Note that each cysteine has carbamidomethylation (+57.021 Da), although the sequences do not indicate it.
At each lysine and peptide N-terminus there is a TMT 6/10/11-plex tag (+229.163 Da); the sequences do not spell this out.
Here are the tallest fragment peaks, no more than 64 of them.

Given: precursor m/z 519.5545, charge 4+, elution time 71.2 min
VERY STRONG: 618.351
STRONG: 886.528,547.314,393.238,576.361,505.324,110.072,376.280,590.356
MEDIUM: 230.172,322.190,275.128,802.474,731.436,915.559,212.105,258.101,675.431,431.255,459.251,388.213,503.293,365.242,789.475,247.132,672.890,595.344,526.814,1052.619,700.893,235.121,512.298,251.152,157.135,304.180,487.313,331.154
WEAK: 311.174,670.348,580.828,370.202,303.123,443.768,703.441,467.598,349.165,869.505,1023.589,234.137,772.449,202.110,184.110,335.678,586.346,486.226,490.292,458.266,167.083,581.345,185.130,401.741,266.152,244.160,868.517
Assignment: YPGAIAIHHPNVAEK - firm, 99%
Modified residues: only the fixed ones
Theoretical neutral mass: 2074.1729 Da
Matched intensity: 91%
Bond coverage: 14 of 14
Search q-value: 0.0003
Neutral mass: 2074.189 Da
Cleavage: one end was not made by the enzyme
Labelled peaks: 618.351 = b4, 886.528 = y6, 547.314 = b3, 393.238 = b1, 576.361 = y3, 505.324 = y2, 110.072 = H immonium, 376.280 = y1, 590.356 = a4, 230.172 = cleaved tag, 322.190 = int AIH, 275.128 = int HH, 802.474 = b6, 731.436 = b5, 915.559 = b7, 212.105 = int PN, 675.431 = y4, 459.251 = int AIHH, 388.213 = int IHH, 503.293 = y7-H2O(2+), 365.242 = a1, 789.475 = y5, 247.132 = int HH-CO, 672.890 = y10(2+), 595.344 = b9(2+), 526.814 = b8(2+), 1052.619 = b8, 700.893 = b11(2+), 235.121 = int HP, 512.298 = y7(2+), 251.152 = int IH, 157.135 = int AI-CO, 487.313 = y2-H2O, 311.174 = int PNV, 580.828 = y8(2+), 443.768 = y6(2+), 703.441 = a5, 467.598 = b11(3+), 349.165 = int HPN, 869.505 = y6-NH3, 1023.589 = y7, 772.449 = y5-NH3, 184.110 = int PN-CO, 486.226 = int HHPN, 490.292 = b2, 185.130 = int AI, 244.160 = y2-H2O(2+), 868.517 = y6-H2O

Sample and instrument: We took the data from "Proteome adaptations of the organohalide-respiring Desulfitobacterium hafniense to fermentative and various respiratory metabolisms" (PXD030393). The sample comes from Desulfitobacterium hafniense DCB-2. Experimental condition: strain: DCB-2; material: cells; extract: OFF-Gel peptide fraction; fraction: 10. Digest: trypsin. Instrument used: Orbitrap Fusion Lumos. Fragmentation used: HCD.